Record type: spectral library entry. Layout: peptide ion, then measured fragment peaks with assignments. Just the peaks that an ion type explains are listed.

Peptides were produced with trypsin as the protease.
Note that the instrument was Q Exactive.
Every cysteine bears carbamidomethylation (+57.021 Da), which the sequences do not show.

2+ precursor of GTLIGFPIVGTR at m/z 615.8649
112.087  0.013 [imm R-NH3]
120.081  0.165 [imm F]
141.066  0.072 [b2-H2O]
158.093  0.015 [y1-NH3]
159.076  0.027 [b2]
171.113  0.010 [internal IG]
175.119  0.100 [y1]
177.103  0.012 [internal GF-CO]
183.150  0.083 [internal PI-CO]
199.181  0.103 [internal LI-CO]
205.096  0.017 [internal GF]
211.144  0.112 [internal PI]
227.176  0.014 [internal LI]
254.150  0.449 [b3-H2O]
272.161  0.076 [b3]
284.197  0.013 [internal LIG]
302.149  0.028 [internal GFP]
310.213  0.042 [internal PIV]
316.161  0.020 [y3-NH3]
321.699  0.015 [y6(2+)]
333.188  0.053 [y3]
367.233  0.015 [b4-H2O]
415.232  0.066 [y4-NH3]
432.258  0.067 [y4]
571.330  0.015 [b6-H2O]
625.365  0.053 [y6-NH3]
642.394  0.626 [y6]
789.461  0.156 [y7]
829.462  0.013 [y8-NH3]
846.483  1.000 [y8]
959.566  0.317 [y9]
Certainty: 0.99

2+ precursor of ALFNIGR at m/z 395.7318
112.087  0.034 [imm R-NH3]
120.081  0.739 [imm F]
157.133  0.692 [a2]
158.092  0.060 [y1-NH3]
175.118  0.152 [y1]
185.128  0.112 [b2]
215.114  0.052 [y2-NH3]
228.133  0.034 [internal NI]
232.139  0.140 [y2]
233.163  0.067 [internal LF-CO]
234.123  0.015 [internal FN-CO]
261.160  0.013 [internal LF]
262.118  0.192 [internal FN]
328.197  0.045 [y3-NH3]
345.223  0.106 [y3]
442.242  0.130 [y4-NH3]
459.265  0.341 [y4]
589.306  0.052 [y5-NH3]
606.333  1.000 [y5]
Certainty: 0.99

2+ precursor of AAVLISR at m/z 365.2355
112.087  0.037 [imm R-NH3]
115.087  0.475 [a2]
143.082  0.254 [b2]
143.118  0.117 [internal AV-CO]
158.093  0.161 [y1-NH3]
171.113  0.040 [internal AV]
173.129  0.040 [internal IS-CO]
175.119  0.577 [y1]
185.165  0.310 [internal VL-CO]
201.123  0.024 [internal IS]
213.160  0.167 [internal VL]
242.151  0.123 [b3]
245.125  0.265 [y2-NH3]
262.151  0.190 [y2]
357.223  0.046 [y3-H2O]
358.207  0.060 [y3-NH3]
375.236  0.675 [y3]
471.293  0.045 [y4-NH3]
488.320  1.000 [y4]
569.379  0.031 [y5-H2O]
587.387  0.523 [y5]
658.422  0.105 [y6]
Certainty: 0.99

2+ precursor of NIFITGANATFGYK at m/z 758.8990
120.081  0.376 [imm F]
129.102  0.243 [y1-H2O]
130.086  0.101 [y1-NH3]
136.076  0.340 [imm Y]
147.113  0.162 [y1]
200.140  0.659 [a2]
228.135  0.435 [b2]
310.177  0.187 [y2]
367.199  0.123 [y3]
375.204  0.349 [b3]
514.267  0.109 [y4]
615.313  0.133 [y5]
686.353  0.055 [y6]
800.394  0.048 [y7]
871.427  0.050 [y8]
928.452  0.275 [y9]
1029.504  0.679 [y10]
1132.570  1.000 [b11-H2O]
1142.581  0.197 [y11]
1289.653  0.112 [y12]
Certainty: 0.90